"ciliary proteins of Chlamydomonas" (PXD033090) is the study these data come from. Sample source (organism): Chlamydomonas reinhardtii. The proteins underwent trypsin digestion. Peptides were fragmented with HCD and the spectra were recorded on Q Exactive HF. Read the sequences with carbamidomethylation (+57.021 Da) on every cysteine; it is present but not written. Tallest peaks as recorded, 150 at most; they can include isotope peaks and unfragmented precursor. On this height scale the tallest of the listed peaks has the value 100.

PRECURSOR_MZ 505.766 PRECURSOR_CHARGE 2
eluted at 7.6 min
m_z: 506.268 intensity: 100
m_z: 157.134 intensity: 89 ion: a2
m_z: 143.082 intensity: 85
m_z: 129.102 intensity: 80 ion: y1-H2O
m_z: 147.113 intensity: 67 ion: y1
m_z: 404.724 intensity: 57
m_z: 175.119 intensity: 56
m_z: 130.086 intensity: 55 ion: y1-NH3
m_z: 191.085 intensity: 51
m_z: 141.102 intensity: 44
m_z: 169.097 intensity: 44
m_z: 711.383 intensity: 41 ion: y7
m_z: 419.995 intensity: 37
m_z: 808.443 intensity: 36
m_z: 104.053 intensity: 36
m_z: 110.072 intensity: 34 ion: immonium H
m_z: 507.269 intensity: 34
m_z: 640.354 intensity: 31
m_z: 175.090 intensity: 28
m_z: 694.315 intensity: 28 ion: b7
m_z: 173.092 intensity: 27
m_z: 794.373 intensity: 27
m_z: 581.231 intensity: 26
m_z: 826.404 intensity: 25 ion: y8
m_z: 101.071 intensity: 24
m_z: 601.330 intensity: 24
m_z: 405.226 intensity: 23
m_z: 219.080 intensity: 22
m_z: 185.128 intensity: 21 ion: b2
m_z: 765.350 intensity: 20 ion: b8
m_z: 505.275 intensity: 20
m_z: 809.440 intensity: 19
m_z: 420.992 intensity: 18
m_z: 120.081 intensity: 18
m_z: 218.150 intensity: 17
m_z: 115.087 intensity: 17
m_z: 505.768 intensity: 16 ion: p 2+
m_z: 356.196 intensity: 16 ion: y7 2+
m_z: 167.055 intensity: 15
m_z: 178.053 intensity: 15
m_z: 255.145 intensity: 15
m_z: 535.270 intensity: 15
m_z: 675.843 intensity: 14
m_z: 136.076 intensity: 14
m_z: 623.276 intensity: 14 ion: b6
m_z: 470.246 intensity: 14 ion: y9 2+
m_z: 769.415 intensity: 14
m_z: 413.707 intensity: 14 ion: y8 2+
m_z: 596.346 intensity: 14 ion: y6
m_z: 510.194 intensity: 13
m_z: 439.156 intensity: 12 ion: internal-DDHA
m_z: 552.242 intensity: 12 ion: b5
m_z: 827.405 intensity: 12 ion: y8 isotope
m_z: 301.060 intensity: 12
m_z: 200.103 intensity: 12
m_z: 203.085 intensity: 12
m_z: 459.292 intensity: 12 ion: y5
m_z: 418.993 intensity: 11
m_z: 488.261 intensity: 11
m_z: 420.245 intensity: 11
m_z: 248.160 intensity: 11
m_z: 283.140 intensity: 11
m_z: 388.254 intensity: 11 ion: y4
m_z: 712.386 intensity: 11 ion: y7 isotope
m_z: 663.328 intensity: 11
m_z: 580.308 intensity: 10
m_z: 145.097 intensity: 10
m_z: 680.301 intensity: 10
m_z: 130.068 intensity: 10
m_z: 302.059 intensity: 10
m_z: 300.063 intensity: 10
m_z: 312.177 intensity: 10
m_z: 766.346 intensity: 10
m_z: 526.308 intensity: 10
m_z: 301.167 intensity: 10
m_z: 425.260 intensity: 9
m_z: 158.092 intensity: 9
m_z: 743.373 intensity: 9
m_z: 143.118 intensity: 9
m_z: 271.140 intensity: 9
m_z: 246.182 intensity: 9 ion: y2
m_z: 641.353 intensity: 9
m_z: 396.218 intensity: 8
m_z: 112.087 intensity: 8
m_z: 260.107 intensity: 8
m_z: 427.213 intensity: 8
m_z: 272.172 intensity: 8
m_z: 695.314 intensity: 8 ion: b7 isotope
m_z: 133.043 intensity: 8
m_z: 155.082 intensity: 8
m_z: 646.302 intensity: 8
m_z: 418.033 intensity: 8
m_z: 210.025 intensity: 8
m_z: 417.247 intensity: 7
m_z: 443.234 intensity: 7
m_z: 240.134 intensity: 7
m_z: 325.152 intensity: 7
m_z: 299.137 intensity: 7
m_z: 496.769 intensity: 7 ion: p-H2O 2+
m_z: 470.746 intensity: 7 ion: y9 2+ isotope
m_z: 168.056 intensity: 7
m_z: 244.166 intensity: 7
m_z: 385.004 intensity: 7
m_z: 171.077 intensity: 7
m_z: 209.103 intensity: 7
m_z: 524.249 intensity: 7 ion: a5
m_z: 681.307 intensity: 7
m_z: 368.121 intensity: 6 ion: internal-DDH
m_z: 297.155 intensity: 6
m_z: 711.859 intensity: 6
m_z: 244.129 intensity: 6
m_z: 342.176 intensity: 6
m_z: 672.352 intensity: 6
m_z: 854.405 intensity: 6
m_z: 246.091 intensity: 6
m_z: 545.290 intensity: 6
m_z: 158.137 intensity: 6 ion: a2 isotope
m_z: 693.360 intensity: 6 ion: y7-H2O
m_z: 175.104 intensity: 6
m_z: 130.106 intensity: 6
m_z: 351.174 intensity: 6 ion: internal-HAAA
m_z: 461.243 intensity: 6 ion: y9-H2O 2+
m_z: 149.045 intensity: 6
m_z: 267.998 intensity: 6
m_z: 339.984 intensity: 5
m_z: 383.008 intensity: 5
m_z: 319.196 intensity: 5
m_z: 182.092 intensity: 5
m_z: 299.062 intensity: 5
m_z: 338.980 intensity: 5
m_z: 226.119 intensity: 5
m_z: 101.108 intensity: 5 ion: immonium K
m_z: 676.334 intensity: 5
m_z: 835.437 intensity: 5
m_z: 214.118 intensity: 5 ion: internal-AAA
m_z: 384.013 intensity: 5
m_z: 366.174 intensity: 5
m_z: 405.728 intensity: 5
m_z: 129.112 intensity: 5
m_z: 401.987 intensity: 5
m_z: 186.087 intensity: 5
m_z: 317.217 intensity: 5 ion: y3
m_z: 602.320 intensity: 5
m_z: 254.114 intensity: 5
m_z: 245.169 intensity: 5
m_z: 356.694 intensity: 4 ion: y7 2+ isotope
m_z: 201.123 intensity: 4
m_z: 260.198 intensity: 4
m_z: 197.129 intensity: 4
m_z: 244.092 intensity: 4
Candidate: ALDDHAAAVK
Assignment confidence: 0.99
Other possibilities: -
Modified residues: none | Theoretical neutral mass: 1009.5193 Da | Intensity explained: 30% | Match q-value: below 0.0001 | Species: Chlamydomonas reinhardtii